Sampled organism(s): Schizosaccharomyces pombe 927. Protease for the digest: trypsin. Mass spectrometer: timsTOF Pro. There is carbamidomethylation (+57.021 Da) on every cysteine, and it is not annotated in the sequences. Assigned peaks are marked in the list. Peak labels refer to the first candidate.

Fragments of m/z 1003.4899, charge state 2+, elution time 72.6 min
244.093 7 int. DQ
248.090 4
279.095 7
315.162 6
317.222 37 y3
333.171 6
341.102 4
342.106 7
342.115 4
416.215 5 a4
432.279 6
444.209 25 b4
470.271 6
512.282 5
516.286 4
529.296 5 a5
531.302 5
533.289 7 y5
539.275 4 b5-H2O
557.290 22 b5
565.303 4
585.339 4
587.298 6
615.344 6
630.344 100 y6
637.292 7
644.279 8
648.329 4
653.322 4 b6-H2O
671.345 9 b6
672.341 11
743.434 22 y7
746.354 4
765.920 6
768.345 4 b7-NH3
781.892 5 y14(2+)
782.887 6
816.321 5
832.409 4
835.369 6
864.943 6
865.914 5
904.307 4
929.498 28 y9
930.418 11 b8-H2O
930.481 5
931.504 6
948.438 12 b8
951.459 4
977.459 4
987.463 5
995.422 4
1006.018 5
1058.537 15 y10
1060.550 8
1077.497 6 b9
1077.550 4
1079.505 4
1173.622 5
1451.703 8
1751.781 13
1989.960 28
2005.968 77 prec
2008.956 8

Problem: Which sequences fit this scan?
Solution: ISDQINNYEGELPTDGLK [99%]

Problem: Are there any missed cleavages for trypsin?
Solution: No missed cleavages.